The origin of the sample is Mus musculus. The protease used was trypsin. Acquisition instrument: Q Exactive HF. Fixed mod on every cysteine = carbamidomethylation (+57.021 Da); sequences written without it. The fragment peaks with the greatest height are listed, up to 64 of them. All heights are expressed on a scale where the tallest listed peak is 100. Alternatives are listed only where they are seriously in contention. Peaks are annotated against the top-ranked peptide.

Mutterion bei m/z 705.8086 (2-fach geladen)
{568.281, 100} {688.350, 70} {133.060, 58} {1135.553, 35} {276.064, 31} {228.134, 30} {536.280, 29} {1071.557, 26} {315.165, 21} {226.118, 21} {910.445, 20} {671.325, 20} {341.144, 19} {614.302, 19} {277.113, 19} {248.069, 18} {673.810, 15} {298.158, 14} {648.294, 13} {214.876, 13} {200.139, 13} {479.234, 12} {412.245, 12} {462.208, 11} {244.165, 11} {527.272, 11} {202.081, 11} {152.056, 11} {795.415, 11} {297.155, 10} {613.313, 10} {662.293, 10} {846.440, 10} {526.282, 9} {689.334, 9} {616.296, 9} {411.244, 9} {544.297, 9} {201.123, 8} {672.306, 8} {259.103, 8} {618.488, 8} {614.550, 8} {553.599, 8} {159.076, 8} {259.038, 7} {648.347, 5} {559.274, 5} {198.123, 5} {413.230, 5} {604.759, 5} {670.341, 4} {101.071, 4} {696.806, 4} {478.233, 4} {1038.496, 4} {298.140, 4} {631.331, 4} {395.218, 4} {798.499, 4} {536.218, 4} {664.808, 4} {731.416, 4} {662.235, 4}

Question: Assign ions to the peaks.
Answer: y2 +PK at 244.17, y5 +M(ox)TR at 648.35, y6 +F at 795.42, y7 +D at 910.45, y8 +Q at 1038.50, y9 +P at 1135.55, y9++ at 568.28, y10++ +C at 648.29, b2 +DC at 276.06, y6-CH4SO at 731.42, y7-CH4SO at 846.44, y9-CH4SO at 1071.56, y9-CH4SO++ at 536.28, y9-H2O++ at 559.27, y10-CH4SO++ at 616.30, a2 at 248.07, prec-CH4SO++ at 673.81, prec-H2O++ at 696.81, PQD internal at 341.14, imm(Q) at 101.07

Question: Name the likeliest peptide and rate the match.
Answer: DCPQDFM(ox)TRPK (prob. 0.99)

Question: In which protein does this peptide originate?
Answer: DIS3-like exonuclease 2 (Dis3l2, Q8CI75), residues 282 to 292.

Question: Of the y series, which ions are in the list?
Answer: y2, y5, y6, y7, y8, y9 and y10.

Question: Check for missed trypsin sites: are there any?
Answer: Zero.

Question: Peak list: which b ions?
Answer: b2.